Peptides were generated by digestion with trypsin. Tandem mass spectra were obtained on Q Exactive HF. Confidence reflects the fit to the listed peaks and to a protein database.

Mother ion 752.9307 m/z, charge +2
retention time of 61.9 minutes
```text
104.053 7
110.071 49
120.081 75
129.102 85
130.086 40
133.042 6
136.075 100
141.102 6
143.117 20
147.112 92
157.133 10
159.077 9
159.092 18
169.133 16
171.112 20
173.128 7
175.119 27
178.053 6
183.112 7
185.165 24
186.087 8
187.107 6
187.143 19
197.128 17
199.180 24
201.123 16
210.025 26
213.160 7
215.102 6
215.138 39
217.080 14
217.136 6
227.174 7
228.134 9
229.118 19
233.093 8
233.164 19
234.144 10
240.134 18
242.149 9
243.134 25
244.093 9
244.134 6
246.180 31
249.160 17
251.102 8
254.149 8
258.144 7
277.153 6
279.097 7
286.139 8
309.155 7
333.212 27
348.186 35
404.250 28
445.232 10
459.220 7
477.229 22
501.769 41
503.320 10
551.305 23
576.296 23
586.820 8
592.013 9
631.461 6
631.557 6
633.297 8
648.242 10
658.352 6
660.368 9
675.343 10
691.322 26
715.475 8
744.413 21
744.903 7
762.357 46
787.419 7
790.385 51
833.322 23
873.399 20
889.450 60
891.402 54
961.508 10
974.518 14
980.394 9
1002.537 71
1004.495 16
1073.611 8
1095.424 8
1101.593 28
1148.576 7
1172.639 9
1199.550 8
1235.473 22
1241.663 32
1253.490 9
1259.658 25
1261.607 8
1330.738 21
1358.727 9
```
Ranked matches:
#1 RYANIGDVIVASVK	0.99
PTMs: none | Elemental formula: C67H113N19O20 | Precursor error: +3.9 ppm | Backbone bonds with an ion: 7 of 13 | Precursor neutral mass: 1503.847 Da | Residues the ladder does not order: R1-D7
Peak identities:
- 129.10: y1-H2O
- 130.09: y1-NH3
- 136.08: imm Y
- 147.11: y1
- 240.13: int. VAS-H2O
- 246.18: y2
- 258.14: int. VAS
- 286.14: int. IGD
- 333.21: y3
- 404.25: y4
- 445.23: b8 2+
- 501.77: b9 2+
- 503.32: y5
- 551.31: b10 2+
- 586.82: b11 2+
- 715.48: y7
- 744.41: p-NH3 2+
- 790.39: b7
- 889.45: b8
- 1002.54: b9
- 1073.61: a10
- 1101.59: b10
- 1172.64: b11
- 1241.66: b12-H2O
- 1259.66: b12
- 1330.74: y13-H2O
- 1358.73: b13
Probably mixed in: YDTMHGQFDGTIEADVENSK (3+), giving y2 234.14, b2 279.10, y3 348.19, y4 477.23, y5 576.30, b5 648.24, y6 691.32, y7 762.36, b7 833.32, y8 891.40, b8 980.39, b9 1095.42, b11 1253.49